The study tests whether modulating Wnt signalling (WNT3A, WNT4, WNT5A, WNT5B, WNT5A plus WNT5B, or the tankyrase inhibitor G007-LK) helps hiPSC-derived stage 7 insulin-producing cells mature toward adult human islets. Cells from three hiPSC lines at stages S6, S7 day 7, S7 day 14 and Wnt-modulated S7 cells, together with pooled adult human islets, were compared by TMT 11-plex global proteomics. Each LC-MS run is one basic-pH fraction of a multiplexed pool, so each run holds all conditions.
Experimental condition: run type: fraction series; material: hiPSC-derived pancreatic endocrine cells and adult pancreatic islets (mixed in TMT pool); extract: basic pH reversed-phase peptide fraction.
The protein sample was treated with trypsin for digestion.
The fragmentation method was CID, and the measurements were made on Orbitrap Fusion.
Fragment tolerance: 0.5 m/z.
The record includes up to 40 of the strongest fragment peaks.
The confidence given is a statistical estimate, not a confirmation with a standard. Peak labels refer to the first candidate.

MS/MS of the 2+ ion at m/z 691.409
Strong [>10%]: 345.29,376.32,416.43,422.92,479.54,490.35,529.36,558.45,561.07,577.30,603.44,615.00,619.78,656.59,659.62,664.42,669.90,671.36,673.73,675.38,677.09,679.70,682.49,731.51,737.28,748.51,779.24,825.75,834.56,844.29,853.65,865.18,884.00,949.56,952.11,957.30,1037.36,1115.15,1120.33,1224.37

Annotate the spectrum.
376.32 y1 +K[TMT6plex], 490.35 y3 +GG, 603.44 y4 +L, 853.65 y6 +YS, 345.29 b1 +[TMT6plex]-D, 529.36 b3 +AI, 949.56 b7, 682.49 p-H2O²⁺

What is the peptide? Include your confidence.
[TMT6plex]-DAIYSLGGK[TMT6plex], high